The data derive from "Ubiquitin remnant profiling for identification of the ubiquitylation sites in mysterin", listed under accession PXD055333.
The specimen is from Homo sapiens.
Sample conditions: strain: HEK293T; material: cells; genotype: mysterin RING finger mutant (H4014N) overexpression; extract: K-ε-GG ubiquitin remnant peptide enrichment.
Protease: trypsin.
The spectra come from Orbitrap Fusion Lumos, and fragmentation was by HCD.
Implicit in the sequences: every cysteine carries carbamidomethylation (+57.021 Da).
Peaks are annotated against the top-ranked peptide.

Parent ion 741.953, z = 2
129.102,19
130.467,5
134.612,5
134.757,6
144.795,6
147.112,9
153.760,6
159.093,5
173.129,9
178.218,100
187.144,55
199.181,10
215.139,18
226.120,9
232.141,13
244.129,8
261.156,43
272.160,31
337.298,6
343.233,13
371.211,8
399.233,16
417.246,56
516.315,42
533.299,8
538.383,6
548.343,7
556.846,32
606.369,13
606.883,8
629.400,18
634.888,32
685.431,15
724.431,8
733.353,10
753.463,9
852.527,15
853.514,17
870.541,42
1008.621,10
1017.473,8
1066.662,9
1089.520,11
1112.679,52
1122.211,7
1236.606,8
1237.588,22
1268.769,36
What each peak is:
y1-H2O	129.102
y1	147.112
a2	187.144
b2	215.139
y2-NH3	244.129
y2	261.156
b3	272.160
y4-H2O	399.233
y4	417.246
y5	516.315
y9^2	556.846
y6	629.400
y11^2	634.888
y8-NH3	853.514
y8	870.541
b9	1066.662
y9	1112.679
y11	1268.769
Putative peptide: TLGVK[GG]QLIVGVNK
Confidence in the match: 0.99
Mods: a diglycine remnant of ubiquitin on K5 | Bond coverage: 9 of 12 | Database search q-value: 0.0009 | Precursor neutral mass: 1481.891 Da | Specificity: one end was not made by the enzyme